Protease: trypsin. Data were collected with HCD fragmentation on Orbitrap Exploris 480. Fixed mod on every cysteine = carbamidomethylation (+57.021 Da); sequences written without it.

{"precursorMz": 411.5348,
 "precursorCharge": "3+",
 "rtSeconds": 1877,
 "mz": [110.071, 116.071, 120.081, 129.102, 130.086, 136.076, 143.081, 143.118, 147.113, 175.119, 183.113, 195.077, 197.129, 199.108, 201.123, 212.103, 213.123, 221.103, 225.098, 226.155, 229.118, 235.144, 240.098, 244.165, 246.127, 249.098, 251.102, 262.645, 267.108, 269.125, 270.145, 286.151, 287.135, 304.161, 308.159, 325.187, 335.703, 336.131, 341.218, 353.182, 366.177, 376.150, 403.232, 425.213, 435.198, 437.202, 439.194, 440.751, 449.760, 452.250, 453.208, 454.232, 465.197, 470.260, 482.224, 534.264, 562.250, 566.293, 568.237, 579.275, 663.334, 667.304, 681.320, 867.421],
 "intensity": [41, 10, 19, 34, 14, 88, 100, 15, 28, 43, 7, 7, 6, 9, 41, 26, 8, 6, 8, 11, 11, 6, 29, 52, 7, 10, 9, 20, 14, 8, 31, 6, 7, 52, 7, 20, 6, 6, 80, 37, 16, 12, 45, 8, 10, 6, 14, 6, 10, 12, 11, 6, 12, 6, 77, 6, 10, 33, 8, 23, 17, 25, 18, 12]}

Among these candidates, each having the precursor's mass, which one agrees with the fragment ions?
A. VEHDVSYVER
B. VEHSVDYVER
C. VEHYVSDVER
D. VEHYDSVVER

The peptide is VEHSVDYVER (B). Matches (b and y ions) = 8 for A, 10 for B, 6 for C and 6 for D.

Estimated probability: 0.99
Ion assignments:
y1+ 175.119
y2+ 304.161
y3+ 403.232
y4+ 566.293
y5+ 681.320
y7+ 867.421
b2+ 229.118
b3+ 366.177
b4+ 453.208
b6+ 667.304
y2-H2O+ 286.151
y2-NH3+ 287.135
y7-H2O++ 425.213
b4-H2O+ 435.198
b5-H2O+ 534.264
a2+ 201.123
HSVD internal 439.194
SVDY internal 465.197
Imm-H 110.071
Imm-Y 136.076